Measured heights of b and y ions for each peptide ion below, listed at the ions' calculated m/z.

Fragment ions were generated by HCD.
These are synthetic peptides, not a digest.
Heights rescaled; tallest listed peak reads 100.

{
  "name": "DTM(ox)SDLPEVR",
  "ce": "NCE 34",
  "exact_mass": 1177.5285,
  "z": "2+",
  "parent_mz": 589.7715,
  "masses": [175.119, 217.082, 274.187, 364.117, 403.230, 451.149, 481.734, 500.283, 566.176, 613.367, 728.394, 815.426, 962.461],
  "heights": [20, 9, 42, 8, 5, 3, 4, 100, 4, 77, 32, 75, 9],
  "assignment": ["y1", "b2", "y2", "b3", "y3", "b4", "y8²⁺", "y4", "b5", "y5", "y6", "y7", "y8"]
}

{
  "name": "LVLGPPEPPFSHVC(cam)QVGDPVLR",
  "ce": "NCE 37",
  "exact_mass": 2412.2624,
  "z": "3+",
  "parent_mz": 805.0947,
  "masses": [175.119, 213.160, 288.203, 383.265, 484.324, 522.269, 599.351, 640.332, 656.373, 683.848, 755.441, 805.909, 854.435, 883.500, 967.483, 1016.009, 1043.530, 1044.520, 1142.599, 1279.658, 1366.690, 1513.758, 1610.811, 1707.864, 1933.959],
  "heights": [12, 28, 2, 3, 100, 1, 2, 3, 10, 3, 5, 9, 62, 4, 4, 6, 17, 8, 7, 4, 4, 2, 3, 5, 1],
  "assignment": ["y1", "b2", "y2", "b4", "y4", "y9²⁺", "y5", "y11²⁺", "y6", "y12²⁺", "y7", "y14²⁺", "y15²⁺", "y8", "y17²⁺", "y18²⁺", "y9", "y19²⁺", "y10", "y11", "y12", "y13", "y14", "y15", "y17"]
}

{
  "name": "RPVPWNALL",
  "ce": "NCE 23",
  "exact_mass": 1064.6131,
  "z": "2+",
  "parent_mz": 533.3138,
  "masses": [132.102, 245.186, 254.161, 316.223, 353.230, 375.706, 411.224, 467.767, 636.362, 713.398, 750.405, 812.466, 821.442, 934.526],
  "heights": [10, 21, 4, 2, 14, 24, 100, 32, 3, 7, 16, 2, 89, 18],
  "assignment": ["y1", "y2", "b2", "y3", "b3", "b6²⁺", "b7²⁺", "b8²⁺", "b5", "y6", "b6", "y7", "b7", "b8"]
}

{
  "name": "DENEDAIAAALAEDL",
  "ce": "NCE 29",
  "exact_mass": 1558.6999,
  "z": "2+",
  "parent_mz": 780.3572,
  "masses": [132.102, 245.077, 247.129, 359.120, 376.171, 447.209, 488.162, 560.293, 603.189, 631.330, 674.226, 773.404, 787.310, 858.348, 929.385, 1000.422],
  "heights": [59, 39, 100, 19, 32, 26, 14, 31, 18, 24, 52, 21, 22, 25, 45, 67],
  "assignment": ["y1", "b2", "y2", "b3", "y3", "y4", "b4", "y5", "b5", "y6", "b6", "y8", "b7", "b8", "b9", "b10"]
}

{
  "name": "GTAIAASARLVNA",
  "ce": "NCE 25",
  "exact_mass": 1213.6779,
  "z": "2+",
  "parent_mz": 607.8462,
  "masses": [159.076, 204.098, 230.114, 303.166, 343.198, 400.225, 414.235, 416.250, 456.767, 485.272, 493.293, 506.301, 528.812, 572.352, 643.389, 730.421, 799.442, 801.458, 872.495, 912.526, 985.579, 1011.595, 1056.616],
  "heights": [3, 38, 18, 5, 26, 9, 19, 2, 5, 10, 5, 8, 1, 9, 19, 45, 7, 71, 100, 14, 11, 37, 3],
  "assignment": ["b2", "y2", "b3", "y3", "b4", "b9²⁺", "b5", "y4", "b10²⁺", "b6", "y10²⁺", "b11²⁺", "y11²⁺", "y5", "y6", "y7", "b9", "y8", "y9", "b10", "y10", "b11", "y11"]
}

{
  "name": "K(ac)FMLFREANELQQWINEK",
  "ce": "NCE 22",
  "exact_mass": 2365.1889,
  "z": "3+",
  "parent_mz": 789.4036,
  "masses": [318.181, 390.198, 449.222, 503.282, 654.824, 689.362, 711.366, 775.395, 817.420, 839.424, 902.952, 932.464, 945.479, 959.495, 1025.015, 1098.549],
  "heights": [23, 40, 19, 13, 82, 59, 45, 63, 37, 46, 63, 20, 64, 44, 100, 13],
  "assignment": ["b2", "y3", "b3", "y4", "b10²⁺", "y5", "b11²⁺", "b12²⁺", "y6", "b13²⁺", "y14²⁺", "b14²⁺", "y7", "y15²⁺", "y16²⁺", "y17²⁺"]
}

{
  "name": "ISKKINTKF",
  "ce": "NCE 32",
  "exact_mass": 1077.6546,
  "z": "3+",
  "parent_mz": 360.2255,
  "masses": [166.086, 294.181, 375.729, 395.229, 439.777, 457.313, 483.293, 509.272, 622.356, 750.451],
  "heights": [85, 55, 15, 32, 16, 23, 62, 33, 29, 100],
  "assignment": ["y1", "y2", "y6²⁺", "y3", "y7²⁺", "b4", "y8²⁺", "y4", "y5", "y6"]
}

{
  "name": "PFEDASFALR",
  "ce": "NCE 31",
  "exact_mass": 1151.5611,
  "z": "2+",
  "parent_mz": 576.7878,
  "masses": [175.119, 245.128, 288.203, 359.240, 374.171, 390.206, 489.198, 506.309, 528.261, 560.235, 593.341, 664.378, 779.405, 908.447, 1055.516],
  "heights": [8, 39, 2, 4, 12, 2, 11, 12, 2, 3, 20, 33, 48, 100, 62],
  "assignment": ["y1", "b2", "y2", "y3", "b3", "y7²⁺", "b4", "y4", "y9²⁺", "b5", "y5", "y6", "y7", "y8", "y9"]
}

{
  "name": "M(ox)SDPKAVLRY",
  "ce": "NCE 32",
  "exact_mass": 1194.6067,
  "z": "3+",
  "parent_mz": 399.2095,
  "masses": [182.081, 226.137, 235.075, 338.182, 350.102, 375.237, 423.763, 451.266, 550.335, 621.372, 749.467, 846.520],
  "heights": [8, 1, 24, 7, 16, 11, 32, 26, 25, 100, 32, 2],
  "assignment": ["y1", "y3²⁺", "b2", "y2", "b3", "y6²⁺", "y7²⁺", "y3", "y4", "y5", "y6", "y7"]
}